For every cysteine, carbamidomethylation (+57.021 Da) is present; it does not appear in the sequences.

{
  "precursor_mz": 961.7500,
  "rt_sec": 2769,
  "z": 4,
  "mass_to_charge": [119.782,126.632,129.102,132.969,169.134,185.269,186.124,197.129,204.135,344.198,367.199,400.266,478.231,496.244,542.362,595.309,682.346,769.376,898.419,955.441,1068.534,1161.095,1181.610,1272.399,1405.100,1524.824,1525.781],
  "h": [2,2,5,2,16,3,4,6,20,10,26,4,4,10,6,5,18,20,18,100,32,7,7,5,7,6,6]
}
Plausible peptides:
1. HFQHHAKPNIFHKDPDVTVAPVFLLGESSVEYGK (high, 90%)
Modified residues: none
Source protein: Fatty acid desaturase 3 (FADS3, Q9Y5Q0)
Protein's organism: Homo sapiens
Labelled peaks: y1-H2O at 129.102 | int(PV-CO) at 169.134 | y2-H2O at 186.124 | int(PV) at 197.129 | y2 at 204.135 | int(PVF) at 344.198 | y3 at 367.199 | y4-H2O at 478.231 | y4 at 496.244 | y5 at 595.309 | y6 at 682.346 | y7 at 769.376 | y8 at 898.419 | y9 at 955.441 | y10 at 1068.534 | y11 at 1181.610

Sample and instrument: The sample was taken from Homo sapiens. Proteins were cut into peptides with trypsin. Tandem mass spectra were obtained by HCD.